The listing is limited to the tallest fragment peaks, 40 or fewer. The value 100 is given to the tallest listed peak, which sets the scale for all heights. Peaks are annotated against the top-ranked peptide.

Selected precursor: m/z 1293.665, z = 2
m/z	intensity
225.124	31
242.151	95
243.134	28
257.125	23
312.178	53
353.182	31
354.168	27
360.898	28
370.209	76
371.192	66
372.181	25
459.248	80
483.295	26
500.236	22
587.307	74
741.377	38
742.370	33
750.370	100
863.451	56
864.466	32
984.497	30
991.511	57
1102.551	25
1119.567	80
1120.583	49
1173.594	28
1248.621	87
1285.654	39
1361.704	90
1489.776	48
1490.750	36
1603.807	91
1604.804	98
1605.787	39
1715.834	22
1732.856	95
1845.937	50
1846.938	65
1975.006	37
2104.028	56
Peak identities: b2-NH3 (225.124), b2 (242.151), int IE (243.134), int QQ (257.125), y2 (312.178), b3-NH3 (353.182), int IEE-H2O (354.168), b3 (370.209), int QIE (371.192), int IEE (372.181), y3 (459.248), b4 (483.295), int QIEE (500.236), y4 (587.307), b6 (741.377), y5 (750.370), y6 (863.451), y7 (991.511), y8-NH3 (1102.551), y8 (1119.567), y9 (1248.621), y10 (1361.704), y11 (1489.776), y12 (1603.807), y12 13C (1604.804), y13-NH3 (1715.834), y13 (1732.856), y14 (1845.937), y14 13C (1846.938), y15 (1975.006), y16 (2104.028)
Possible sequences:
#1 IQQIEELENQLEQQLYQFHR (high)
Formula: C114H176N32O37
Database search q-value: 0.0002
From protein: PH domain-containing protein DDB_G0275795 (DDB_G0275795, Q1ZXL0)
Location: 710-729
Species: Dictyostelium discoideum
Residues whose order the peaks leave open: I1-Q2, H19-R20

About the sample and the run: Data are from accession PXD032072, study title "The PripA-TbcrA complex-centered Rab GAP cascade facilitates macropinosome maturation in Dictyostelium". In terms of species, the sample is from Dictyostelium discoideum. The study identifies the PripA-TbcrA complex acting as a Rab GAP cascade during macropinosome maturation in Dictyostelium. Proteins bound to PripA-GFP were pulled down with anti-GFP beads, separated by SDS-PAGE, and each lane was cut into three slices for LC-MS/MS. The sample was digested using trypsin. For these measurements the instrument was Q Exactive and fragmentation was done by HCD.